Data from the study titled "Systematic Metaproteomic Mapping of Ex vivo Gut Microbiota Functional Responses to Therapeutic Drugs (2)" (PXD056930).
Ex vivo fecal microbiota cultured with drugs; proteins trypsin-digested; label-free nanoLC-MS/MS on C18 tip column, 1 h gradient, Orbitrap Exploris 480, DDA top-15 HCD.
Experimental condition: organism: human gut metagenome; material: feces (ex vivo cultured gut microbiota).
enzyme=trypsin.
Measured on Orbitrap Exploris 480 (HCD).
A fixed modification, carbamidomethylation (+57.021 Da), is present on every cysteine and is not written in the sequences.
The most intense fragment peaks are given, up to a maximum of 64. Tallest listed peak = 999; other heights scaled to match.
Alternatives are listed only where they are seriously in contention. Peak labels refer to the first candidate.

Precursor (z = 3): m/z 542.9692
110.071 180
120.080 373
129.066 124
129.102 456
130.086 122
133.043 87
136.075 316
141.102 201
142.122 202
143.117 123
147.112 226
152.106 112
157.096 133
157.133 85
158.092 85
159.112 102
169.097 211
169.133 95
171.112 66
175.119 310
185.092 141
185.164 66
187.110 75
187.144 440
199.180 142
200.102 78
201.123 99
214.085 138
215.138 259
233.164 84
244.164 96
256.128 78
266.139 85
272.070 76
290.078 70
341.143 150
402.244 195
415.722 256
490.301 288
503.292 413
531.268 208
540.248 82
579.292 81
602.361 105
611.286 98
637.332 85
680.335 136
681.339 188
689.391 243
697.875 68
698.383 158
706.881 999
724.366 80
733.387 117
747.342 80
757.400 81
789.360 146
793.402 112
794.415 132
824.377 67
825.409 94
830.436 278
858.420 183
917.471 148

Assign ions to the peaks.
175.119 = y_1, 402.244 = y_4, 503.292 = y_5, 602.361 = y_6, 689.391 = y_7, 706.881 = y_14 2+, 757.400 = y_15 2+, 215.138 = b_2, 158.092 = y_1-NH3, 697.875 = y_14-H2O 2+, 187.144 = a_2, 540.248 = internal-PNRGD, 611.286 = internal-PNRGDA

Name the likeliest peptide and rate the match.
1. LTPNRGDALSVTGVAR - 99%
Probably mixed in: APSPGADPFVK/2 at m/z 543.28, with 147.112 = y_1, 169.097 = b_2, 256.128 = b_3, 490.301 = y_4, 733.387 = y_7, 830.436 = y_8, 917.471 = y_9